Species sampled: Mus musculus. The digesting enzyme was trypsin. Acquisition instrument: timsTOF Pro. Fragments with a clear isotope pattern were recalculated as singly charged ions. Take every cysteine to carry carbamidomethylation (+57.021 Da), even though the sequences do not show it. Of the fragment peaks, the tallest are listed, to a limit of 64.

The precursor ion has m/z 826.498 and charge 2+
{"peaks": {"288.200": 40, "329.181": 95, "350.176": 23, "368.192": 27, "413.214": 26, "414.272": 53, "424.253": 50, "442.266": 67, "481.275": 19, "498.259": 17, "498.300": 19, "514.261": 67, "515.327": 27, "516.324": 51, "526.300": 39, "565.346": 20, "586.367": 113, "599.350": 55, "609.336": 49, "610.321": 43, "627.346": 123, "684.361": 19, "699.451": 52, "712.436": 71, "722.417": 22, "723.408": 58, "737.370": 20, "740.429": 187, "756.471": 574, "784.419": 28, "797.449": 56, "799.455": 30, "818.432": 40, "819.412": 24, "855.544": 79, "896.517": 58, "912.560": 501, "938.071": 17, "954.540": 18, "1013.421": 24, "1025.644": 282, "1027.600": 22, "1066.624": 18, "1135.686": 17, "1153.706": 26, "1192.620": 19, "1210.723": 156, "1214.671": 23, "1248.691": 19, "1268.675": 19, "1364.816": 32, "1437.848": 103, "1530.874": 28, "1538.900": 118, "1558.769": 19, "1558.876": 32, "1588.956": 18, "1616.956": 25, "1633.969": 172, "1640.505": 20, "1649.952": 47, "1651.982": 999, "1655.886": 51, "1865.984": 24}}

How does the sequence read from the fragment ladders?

The precursor at m/z 826.498, charge 2+, has a neutral mass of 1650.981 Da.

y ions read from the C-terminal end; the starting point is water plus a proton (19.018):
y2 288.200: +269.182 = a gap that may be L/I + R (this step gives no order)
y4 515.327: +227.127 = a gap that may be A + R, or L/I + N, or Q + V (this step gives no order)
y5 586.367: +71.040 = A
y6 699.451: +113.084 = L/I
y7 756.471: +57.020 = G
y8 855.544: +99.073 = V
y9 912.560: +57.016 = G
y10 1025.644: +113.084 = L/I
y11 1153.706: +128.062 = Q
y12 1210.723: +57.017 = G
y? 1437.848: +227.125 = a gap that may be A + R, or L/I + N, or Q + V (this step gives no order)
y? 1538.900: +101.052 = T
MH+ minus the last y ion: 113.09 = L/I

b series (read from the N-terminus; start 1.007, a proton):
b? 329.181: +328.174 = an unread stretch
b? 442.266: +113.085 = L/I
b? 627.346: +185.080 = a gap that may be A + N, or G + Q (this step gives no order)
b? 740.429: +113.083 = L/I
b? 797.449: +57.020 = G
b? 896.517: +99.068 = V
b? 1066.624: +170.107 = a gap that may be A + V, or G + L/I (this step gives no order)

Joining the ladders at b 329.181 and y 1437.848: 114.03 = maybe N, or G + G

Reading, N- to C-terminus: LT[114.03]LGQLGVGLA[227.127][269.182] (unresolved stretches are given as masses). L stands for leucine or isoleucine, which have the same mass.

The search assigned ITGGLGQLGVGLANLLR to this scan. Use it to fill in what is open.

Gap 114.03 -> GG (114.043)
Gap 227.127 -> NL (227.127)
Gap 269.182 -> LR (269.185)
Total: 1650.978 Da calculated, 1650.981 Da from the precursor.

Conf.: almost certain
Fragment ions:
- 288.200: y2 +LR
- 515.327: y4 +NL
- 586.367: y5 +A
- 699.451: y6 +L
- 756.471: y7 +G
- 855.544: y8 +V
- 912.560: y9 +G
- 1025.644: y10 +L
- 1153.706: y11 +Q
- 1210.723: y12 +G
- 1437.848: y15 +GGL
- 1538.900: y16 +T
- 329.181: b4
- 442.266: b5 +L
- 627.346: b7 +GQ
- 740.429: b8 +L
- 797.449: b9 +G
- 896.517: b10 +V
- 1066.624: b12 +GL
- 498.300: y4-NH3
- 424.253: b5-H2O
- 481.275: b6-H2O
- 609.336: b7-H2O
- 610.321: b7-NH3
- 722.417: b8-H2O
- 723.408: b8-NH3
- 414.272: a5
- 599.350: a7
- 712.436: a8
- 1651.982: precursor